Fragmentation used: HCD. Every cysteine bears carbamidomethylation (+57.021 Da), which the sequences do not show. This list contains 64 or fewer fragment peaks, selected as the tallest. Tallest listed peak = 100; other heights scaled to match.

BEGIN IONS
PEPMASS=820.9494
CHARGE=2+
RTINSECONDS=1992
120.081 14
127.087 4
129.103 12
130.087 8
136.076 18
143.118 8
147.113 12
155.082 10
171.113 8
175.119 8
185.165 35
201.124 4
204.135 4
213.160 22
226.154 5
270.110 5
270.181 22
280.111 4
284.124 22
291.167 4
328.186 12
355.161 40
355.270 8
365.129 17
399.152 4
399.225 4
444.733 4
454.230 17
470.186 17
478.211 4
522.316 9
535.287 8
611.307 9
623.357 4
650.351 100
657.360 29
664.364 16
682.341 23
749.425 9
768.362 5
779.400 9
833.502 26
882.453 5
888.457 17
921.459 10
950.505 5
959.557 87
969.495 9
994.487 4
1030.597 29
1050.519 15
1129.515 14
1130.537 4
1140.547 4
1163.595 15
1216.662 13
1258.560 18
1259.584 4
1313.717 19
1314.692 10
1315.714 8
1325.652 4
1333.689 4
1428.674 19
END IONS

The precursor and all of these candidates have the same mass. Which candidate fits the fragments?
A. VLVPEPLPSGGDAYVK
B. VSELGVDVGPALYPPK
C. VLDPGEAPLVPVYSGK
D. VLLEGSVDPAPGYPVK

It is C, VLDPGEAPLVPVYSGK.

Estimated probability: 0.99
Annotated peaks: internal PG-CO at 127.087, y1-H2O at 129.103, y1-NH3 at 130.087, Y immonium at 136.076, y1 at 147.113, internal PG at 155.082, a2 at 185.165, y2 at 204.135, b2 at 213.160, internal DPG at 270.110, internal PGE at 284.124, y3 at 291.167, b3 at 328.186, internal PGEA at 355.161, internal DPGE at 399.152, y4 at 454.230, y5-H2O at 535.287, b6 at 611.307, y6 at 650.351, y13 2+ at 657.360, b7 at 682.341, y7 at 749.425, b8 at 779.400, y9 at 959.557, y10 at 1030.597, y12 at 1216.662, y13 at 1313.717